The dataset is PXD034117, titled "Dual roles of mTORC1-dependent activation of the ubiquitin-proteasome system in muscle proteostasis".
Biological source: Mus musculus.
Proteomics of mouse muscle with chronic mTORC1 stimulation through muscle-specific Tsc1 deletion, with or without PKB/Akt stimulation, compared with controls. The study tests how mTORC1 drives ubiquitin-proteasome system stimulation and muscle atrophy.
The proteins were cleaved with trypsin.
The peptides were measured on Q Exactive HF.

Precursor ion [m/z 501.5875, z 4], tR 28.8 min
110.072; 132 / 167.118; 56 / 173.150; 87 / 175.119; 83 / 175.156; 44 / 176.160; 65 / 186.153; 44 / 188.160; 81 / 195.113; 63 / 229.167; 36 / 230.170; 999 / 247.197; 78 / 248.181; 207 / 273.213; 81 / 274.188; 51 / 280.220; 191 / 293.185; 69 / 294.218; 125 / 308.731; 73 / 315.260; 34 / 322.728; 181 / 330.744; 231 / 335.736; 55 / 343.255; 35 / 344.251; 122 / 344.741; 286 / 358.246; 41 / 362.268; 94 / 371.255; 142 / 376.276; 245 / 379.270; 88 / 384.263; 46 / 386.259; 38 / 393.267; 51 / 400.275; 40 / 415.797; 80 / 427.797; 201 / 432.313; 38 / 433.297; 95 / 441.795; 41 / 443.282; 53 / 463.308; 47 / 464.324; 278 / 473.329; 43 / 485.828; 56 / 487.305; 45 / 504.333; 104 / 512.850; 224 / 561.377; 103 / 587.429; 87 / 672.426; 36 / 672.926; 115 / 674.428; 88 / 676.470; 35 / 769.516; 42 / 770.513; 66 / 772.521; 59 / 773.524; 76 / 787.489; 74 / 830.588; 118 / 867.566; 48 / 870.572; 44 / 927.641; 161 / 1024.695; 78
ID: [TMT6plex]-K[TMT6plex]TPPPPPPK[TMT6plex]K[TMT6plex], probability 99%
Modifications: a TMT 6/10/11-plex tag on the N-terminus, a TMT 6/10/11-plex tag on K1, a TMT 6/10/11-plex tag on K9 and a TMT 6/10/11-plex tag on K10
Formula: C84[13C]16H167N17[15N]4O20
Monoisotopic mass: 2002.3114 Da
Precursor mass error: +4.7 ppm
Share of listed intensity explained: 45%
Backbone bonds with an ion: 8 of 9
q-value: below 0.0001
Organism: Mus musculus
Residues the ladder does not order: P8-K9
Ions assigned: 230.170 [intact tag], 294.218 [b1++], 335.736 [b2-H2O++], 344.741 [b2++], 376.276 [y1], 384.263 [b3-H2O++], 393.267 [b3++], 415.797 [y3++], 441.795 [b4++], 464.324 [y4++], 504.333 [y5-NH3++], 512.850 [y5++], 561.377 [y6++], 587.429 [b1], 830.588 [y3], 927.641 [y4], 1024.695 [y5]